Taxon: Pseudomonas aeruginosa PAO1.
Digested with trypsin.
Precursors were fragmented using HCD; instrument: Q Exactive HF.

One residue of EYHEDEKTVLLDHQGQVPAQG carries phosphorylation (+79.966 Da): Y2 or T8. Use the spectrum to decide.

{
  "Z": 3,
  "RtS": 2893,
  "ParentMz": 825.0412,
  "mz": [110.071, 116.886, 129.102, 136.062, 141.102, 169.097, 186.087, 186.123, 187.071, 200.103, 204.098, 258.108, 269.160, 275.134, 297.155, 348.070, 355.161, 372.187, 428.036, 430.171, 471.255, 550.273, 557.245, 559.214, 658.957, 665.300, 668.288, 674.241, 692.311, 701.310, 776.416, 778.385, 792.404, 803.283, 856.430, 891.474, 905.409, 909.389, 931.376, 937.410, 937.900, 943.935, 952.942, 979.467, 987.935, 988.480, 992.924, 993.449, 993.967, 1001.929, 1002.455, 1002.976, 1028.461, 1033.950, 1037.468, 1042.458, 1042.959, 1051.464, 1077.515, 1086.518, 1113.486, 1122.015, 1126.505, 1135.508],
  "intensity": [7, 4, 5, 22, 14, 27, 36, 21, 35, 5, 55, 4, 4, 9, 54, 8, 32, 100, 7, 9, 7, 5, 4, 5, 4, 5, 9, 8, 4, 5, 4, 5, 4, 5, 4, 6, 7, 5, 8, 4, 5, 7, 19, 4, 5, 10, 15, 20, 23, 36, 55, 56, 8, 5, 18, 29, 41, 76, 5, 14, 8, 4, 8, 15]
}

T8 bears the modification, and the peptide is EYHEDEKT(+79.97)VLLDHQGQVPAQG. A modification at T8 accounts for b(3) at 430.171, b(5) at 674.241 and b(7) at 931.376, whereas one at Y2 does not.

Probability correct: 0.99
Explained peaks:
| m/z | ion |
|---|---|
| 372.187 | y(4) |
| 1051.464 | b(17)^2 |
| 204.098 | y(2) |
| 297.155 | int(PAQ) |
| 1042.959 | b(17)-17^2 |
| 186.087 | y(2)-18 |
| 1001.929 | b(16)^2 |
| 187.071 | y(2)-17 |
| 355.161 | y(4)-17 |
| 1042.458 | b(17)-18^2 |
| 169.097 | int(PA) |
| 952.942 | b(16)-98^2 |
| 1135.508 | b(19)^2 |
| 992.924 | b(16)-18^2 |
| 1086.518 | b(19)-98^2 |
| 141.102 | int(PA-28) |
| 275.134 | y(3) |
| 430.171 | b(3) |
| 1126.505 | b(19)-18^2 |
| 1113.486 | b(9)-98 |
| 931.376 | b(7) |
| 674.241 | b(5) |
| 471.255 | y(5) |
| 110.071 | imm H |
| 803.283 | b(6) |
| 559.214 | b(4) |
| 200.103 | int(AQ) |
| 937.900 | b(15)^2 |
| 909.389 | b(14)^2 |
| 258.108 | y(3)-17 |
| 557.245 | b(9)-98^2 |